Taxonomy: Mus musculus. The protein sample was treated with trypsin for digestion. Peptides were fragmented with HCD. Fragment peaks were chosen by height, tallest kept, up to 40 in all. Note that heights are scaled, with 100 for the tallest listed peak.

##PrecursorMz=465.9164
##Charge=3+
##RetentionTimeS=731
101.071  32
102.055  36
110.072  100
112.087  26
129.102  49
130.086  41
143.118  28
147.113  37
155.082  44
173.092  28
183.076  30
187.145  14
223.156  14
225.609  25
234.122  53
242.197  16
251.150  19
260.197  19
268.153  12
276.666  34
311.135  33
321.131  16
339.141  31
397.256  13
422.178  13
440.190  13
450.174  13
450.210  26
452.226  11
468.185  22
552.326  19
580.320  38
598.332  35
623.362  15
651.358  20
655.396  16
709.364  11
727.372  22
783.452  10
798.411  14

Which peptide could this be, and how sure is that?
EAQRIAESNHIK 0.99

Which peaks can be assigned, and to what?
147.113 is y1, 260.197 is y2, 397.256 is y3, 727.372 is y6, 598.332 is b5, 798.411 is b7, 129.102 is y1-H2O, 130.086 is y1-NH3, 709.364 is y6-H2O, 183.076 is b2-H2O, 311.135 is b3-H2O, 234.122 is b4-H2O²⁺, 580.320 is b5-H2O, 651.358 is b6-H2O, 102.055 is a1, 173.092 is a2, 223.156 is internal HI-CO, 251.150 is internal HI, 321.131 is internal SNH-H2O, 339.141 is internal SNH, 452.226 is internal SNHI, 468.185 is internal ESNH, 101.071 is immonium Q, 110.072 is immonium H, 112.087 is immonium R-NH3

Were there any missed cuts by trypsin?
1 left uncut: after R4.

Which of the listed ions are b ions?
b5 and b7.

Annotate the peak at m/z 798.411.
The m/z 798.411 peak is b7, meaning the first 7 residues (EAQRIAE), charge 1+.